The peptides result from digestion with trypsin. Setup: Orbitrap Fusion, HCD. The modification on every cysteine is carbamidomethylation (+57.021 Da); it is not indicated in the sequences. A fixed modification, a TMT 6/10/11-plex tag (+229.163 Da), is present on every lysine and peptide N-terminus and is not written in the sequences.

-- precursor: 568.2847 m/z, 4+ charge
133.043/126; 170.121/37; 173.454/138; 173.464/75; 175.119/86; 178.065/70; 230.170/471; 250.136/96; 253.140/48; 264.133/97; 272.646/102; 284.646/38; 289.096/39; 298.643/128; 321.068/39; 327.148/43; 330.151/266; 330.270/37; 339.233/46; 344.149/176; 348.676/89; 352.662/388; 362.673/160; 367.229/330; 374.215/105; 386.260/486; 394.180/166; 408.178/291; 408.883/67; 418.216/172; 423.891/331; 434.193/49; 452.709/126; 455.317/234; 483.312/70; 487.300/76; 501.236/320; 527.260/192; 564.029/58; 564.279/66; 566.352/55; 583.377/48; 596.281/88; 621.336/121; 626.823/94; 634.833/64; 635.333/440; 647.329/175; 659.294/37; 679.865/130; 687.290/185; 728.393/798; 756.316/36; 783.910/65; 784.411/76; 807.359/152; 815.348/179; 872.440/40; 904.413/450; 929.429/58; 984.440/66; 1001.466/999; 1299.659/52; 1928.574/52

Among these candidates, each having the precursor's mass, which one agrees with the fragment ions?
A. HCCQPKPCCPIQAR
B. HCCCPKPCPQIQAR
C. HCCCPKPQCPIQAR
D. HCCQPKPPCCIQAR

The answer is HCCQPKPPCCIQAR, option D. Series b and y, matched ions: 19 for A, 9 for B, 9 for C and 21 for D.

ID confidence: very high, 99%
Fragment annotation: 1001.466 y8; 728.393 y10++; 230.170 intact tag; 904.413 y7; 635.333 b6++; 423.891 b6+++; 367.229 b1; 501.236 y8++; 408.178 b4++; 455.317 int PK; 527.260 b2; 687.290 b3; 815.348 b4; 344.149 b3++; 647.329 y5; 807.359 y6; 679.865 y9++; 452.709 y7++; 133.043 imm(C(cam)); 374.215 y3; 264.133 b2++; 626.823 b6-NH3++; 175.119 y1; 487.300 y4; 784.411 y11-NH3++ 13C; 984.440 y8-NH3; 564.279 p-NH3++++ 13C; 783.910 y11-NH3++; 564.029 p-NH3++++; 583.377 int QPK; 339.233 a1; 872.440 y12++; 289.096 int CQ; 321.068 int CC; 659.294 a3; 756.316 int PPCCIQ